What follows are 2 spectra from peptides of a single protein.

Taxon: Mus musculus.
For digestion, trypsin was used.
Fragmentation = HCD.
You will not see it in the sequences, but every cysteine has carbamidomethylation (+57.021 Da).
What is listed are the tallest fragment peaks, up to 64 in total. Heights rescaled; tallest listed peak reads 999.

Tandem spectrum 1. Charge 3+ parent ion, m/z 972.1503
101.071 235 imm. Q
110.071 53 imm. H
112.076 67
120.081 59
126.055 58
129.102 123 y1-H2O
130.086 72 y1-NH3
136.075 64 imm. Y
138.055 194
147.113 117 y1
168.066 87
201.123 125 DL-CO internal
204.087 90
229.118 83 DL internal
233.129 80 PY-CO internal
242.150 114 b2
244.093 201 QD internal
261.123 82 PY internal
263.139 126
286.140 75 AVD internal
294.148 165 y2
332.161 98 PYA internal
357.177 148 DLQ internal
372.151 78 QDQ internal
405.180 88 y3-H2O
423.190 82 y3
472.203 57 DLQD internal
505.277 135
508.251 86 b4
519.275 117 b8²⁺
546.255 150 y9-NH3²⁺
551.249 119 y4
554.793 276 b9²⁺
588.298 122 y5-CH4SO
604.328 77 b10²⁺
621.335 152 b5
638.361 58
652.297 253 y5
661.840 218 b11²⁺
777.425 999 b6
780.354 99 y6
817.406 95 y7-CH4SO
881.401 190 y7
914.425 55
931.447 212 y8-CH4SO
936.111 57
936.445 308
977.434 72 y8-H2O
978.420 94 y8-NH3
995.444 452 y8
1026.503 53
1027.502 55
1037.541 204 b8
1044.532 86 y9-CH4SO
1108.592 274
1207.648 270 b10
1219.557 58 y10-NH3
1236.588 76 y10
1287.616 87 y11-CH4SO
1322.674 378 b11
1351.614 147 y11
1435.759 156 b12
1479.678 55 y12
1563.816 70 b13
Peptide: LQEHLK(+27.99)PYAVDLQDQINTQTQEM(+15.99)K (prob. 90%)

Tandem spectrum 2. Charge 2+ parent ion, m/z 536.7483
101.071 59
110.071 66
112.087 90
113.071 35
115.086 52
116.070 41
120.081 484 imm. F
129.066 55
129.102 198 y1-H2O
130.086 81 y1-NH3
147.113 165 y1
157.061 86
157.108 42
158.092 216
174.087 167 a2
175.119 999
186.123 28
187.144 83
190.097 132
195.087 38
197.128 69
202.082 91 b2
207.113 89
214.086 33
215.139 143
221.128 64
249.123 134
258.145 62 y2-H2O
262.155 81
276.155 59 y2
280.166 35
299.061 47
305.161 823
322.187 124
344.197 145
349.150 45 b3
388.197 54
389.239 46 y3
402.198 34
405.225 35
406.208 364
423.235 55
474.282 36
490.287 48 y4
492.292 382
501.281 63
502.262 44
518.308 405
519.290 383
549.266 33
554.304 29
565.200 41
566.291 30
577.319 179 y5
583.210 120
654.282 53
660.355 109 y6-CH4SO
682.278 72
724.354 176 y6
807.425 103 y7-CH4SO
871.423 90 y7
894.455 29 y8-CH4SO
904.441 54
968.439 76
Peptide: NSFM(+15.99)STLEK (prob. 90%)

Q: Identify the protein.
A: Apolipoprotein A-IV (Apoa4, P06728).

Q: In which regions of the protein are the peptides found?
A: LQEHLKPYAVDLQDQINTQTQEMK (131-154), NSFMSTLEK (352-360).

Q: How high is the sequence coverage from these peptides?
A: 8% of the sequence (33 out of 395 residues).